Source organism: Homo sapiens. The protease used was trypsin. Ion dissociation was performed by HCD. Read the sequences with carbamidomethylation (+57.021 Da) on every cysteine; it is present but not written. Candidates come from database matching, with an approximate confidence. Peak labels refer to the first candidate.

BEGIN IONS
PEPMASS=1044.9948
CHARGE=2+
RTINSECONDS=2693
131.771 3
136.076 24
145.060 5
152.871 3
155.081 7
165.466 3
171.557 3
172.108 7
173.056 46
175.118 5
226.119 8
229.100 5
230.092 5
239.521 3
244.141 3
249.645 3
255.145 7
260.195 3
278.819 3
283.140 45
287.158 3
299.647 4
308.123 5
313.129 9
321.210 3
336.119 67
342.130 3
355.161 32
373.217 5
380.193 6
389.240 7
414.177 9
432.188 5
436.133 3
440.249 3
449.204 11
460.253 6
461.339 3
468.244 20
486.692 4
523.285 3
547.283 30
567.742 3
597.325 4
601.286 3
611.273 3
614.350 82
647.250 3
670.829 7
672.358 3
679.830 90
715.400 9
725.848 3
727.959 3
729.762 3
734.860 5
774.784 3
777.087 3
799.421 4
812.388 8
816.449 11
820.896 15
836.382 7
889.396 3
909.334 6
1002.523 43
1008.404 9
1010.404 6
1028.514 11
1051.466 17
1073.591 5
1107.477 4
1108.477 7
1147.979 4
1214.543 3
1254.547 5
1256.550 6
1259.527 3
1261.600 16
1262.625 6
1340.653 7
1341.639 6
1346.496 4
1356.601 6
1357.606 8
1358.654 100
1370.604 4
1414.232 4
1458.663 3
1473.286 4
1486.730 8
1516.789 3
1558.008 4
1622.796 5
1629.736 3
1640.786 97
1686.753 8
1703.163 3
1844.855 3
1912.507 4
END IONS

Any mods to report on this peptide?
Yes, namely carbamylation on the N-terminus.

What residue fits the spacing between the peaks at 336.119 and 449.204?
It works out to 113.085, which fits leucine or isoleucine (L/I) (residue mass 113.084).

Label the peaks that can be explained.
* 175.118 = y1
* 373.217 = y3
* 460.253 = y4
* 547.283 = y5
* 836.382 = y8
* 1051.466 = y10
* 1261.600 = y12
* 1358.654 = y13
* 679.830 = y13^2+
* 1640.786 = y16
* 820.896 = y16^2+
* 173.056 = b1
* 336.119 = b2
* 449.204 = b3
* 1340.653 = b12
* 1629.736 = b15
* 1341.639 = y13-17
* 670.829 = y13-18^2+
* 734.860 = y14-18^2+
* 812.388 = y16-17^2+
* 145.060 = a1
* 308.123 = a2
* 155.081 = internal PG
* 226.119 = internal QP
* 283.140 = internal PGQ
* 380.193 = internal PGQP
* 523.285 = internal PPLSQ
* 136.076 = Y immonium

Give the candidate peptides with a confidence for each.
(carb)-EYIPGQPPLSQSSDSSPTR, 99%

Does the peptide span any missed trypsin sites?
The peptide contains none.

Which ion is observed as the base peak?
m/z: 1358.654 | Ion: y13 | Description: the last 13 residues (PPLSQSSDSSPTR), charge 1+

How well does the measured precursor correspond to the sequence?
Calc. m/z 1044.9953, error -0.4 ppm.